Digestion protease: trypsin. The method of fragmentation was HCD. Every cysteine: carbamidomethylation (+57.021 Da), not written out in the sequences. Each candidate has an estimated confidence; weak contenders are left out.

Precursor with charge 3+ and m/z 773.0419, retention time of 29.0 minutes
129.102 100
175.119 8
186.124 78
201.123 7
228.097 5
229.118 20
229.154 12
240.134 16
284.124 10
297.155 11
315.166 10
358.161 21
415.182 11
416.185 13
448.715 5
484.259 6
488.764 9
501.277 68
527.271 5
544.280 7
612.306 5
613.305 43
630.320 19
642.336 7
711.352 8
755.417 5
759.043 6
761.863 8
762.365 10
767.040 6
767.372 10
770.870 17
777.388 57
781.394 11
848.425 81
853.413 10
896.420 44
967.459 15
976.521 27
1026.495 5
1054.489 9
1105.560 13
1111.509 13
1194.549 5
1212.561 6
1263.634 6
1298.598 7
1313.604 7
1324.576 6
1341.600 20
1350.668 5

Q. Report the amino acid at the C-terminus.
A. Arginine [R].

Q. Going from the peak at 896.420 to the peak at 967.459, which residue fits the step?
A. A difference of 71.039 is observed; it matches alanine (A), residue mass 71.037.

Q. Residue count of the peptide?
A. 23 residues long.

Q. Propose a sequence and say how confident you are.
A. (+43.01)-GGARVEPADASGTEKAFEPATGR (prob. 0.99)

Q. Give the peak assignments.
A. y1 at 175.119, y5 at 501.277, y6 at 630.320, y7 at 777.388, y8 at 848.425, y9 at 976.521, y9^2 at 488.764, y10 at 1105.560, y12 at 1263.634, y13 at 1350.668, y14^2 at 711.352, b5 at 484.259, b6 at 613.305, b8 at 781.394, b9 at 896.420, b9^2 at 448.715, b10 at 967.459, b11 at 1054.489, b12 at 1111.509, b13 at 1212.561, b14 at 1341.600, b16^2 at 770.870, y6-H2O at 612.306, y10-H2O^2 at 544.280, b13-H2O at 1194.549, b14-NH3 at 1324.576, b16-H2O^2 at 761.863, a11 at 1026.495, a14 at 1313.604, prec-H2O^3 at 767.040, prec-NH3^3 at 767.372, VE-CO internal at 201.123, VE internal at 229.118, PAD internal at 284.124, b16-H2O^2 isotope at 762.365

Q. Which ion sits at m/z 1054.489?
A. The signal at m/z 1054.489 corresponds to b11, namely the first 11 residues (GGARVEPADAS), charge 1+.